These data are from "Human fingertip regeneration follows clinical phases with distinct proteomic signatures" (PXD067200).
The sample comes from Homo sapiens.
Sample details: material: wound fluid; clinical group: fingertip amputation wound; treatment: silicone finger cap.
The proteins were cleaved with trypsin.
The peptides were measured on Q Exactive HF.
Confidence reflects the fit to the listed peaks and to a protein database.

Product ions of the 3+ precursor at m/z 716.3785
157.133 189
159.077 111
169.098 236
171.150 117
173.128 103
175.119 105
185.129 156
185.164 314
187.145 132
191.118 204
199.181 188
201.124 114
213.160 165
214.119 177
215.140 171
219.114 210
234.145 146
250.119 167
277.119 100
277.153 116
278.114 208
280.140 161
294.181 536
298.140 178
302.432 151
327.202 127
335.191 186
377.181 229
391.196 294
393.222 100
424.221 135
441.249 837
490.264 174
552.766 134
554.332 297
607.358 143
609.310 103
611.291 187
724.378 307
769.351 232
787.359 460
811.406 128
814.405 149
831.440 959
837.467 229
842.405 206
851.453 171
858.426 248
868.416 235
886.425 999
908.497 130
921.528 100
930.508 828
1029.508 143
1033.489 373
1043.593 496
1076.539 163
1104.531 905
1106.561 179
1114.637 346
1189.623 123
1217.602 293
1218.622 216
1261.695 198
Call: ELD(cam)RDTVFALVNYIFFK [outside chance, 25%]; else ELDRD(cam)TVFALVNYIFFK [outside chance, 25%]; else E(cam)LDRDTVFALVNYIFFK [outside chance, 15%]; else (cam)-ELDRDTVFALVNYIFFK [outside chance, 10%]
Fragment annotation, assuming the first: {"157.133": "internal AL-CO", "173.128": "internal TV-CO", "185.129": "internal AL", "185.164": "internal LV-CO", "191.118": "internal FA-CO", "201.124": "internal TV", "213.160": "internal LV", "214.119": "internal VN", "215.140": "a2", "219.114": "internal FA", "250.119": "internal NY-CO", "277.153": "y2-NH3", "278.114": "internal NY", "294.181": "y2", "327.202": "internal LVN", "377.181": "internal VNY", "391.196": "internal NYI", "424.221": "y3-NH3", "441.249": "y3", "490.264": "internal LVNY", "552.766": "b9^2+", "554.332": "y4", "609.310": "b10^2+", "769.351": "b6-H2O", "787.359": "b6", "814.405": "y6-NH3", "831.440": "y6", "858.426": "a7", "868.416": "b7-H2O", "886.425": "b7", "930.508": "y7", "1033.489": "b8", "1043.593": "y8", "1076.539": "a9", "1104.531": "b9", "1114.637": "y9", "1261.695": "y10"}